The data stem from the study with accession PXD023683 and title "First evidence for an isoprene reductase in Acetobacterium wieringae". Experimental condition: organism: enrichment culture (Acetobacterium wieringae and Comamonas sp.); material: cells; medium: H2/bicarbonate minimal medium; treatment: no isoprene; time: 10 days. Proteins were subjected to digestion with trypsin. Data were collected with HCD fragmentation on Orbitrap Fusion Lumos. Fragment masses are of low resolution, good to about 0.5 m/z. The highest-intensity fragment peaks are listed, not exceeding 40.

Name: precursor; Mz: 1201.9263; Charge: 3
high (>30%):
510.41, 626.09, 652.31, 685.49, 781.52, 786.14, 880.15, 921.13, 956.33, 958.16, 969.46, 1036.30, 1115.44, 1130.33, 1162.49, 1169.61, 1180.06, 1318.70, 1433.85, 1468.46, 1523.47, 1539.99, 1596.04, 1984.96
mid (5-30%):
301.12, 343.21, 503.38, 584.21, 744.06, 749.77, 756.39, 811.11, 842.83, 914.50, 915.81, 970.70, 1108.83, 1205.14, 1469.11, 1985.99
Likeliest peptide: VSNIIAAAEVTGADGIHPGYGFLAENADFAEQVEK
ID confidence: very likely, 90%
PTMs: none; Theoretical neutral mass: 3602.7529 Da; Precursor mass error: +1.2 ppm; Matched intensity: 31%; Bond coverage: 9 of 34; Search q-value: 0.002; Observed mass: 3602.757 Da; Stretches of unproven order: V1-N3, I5-A7, A8-V10, T11-H17, P18-G19, G21-N26, A27-E31, Q32-K35
What each peak is:
301.12 b3
503.38 y4
652.31 b7-NH3
685.49 b15++ or y6-H2O
915.81 y16++
969.46 b20++
1036.30 y9
1318.70 y25++
1468.46 y28++
1596.04 y31++
1984.96 y18
1985.99 y18 isotope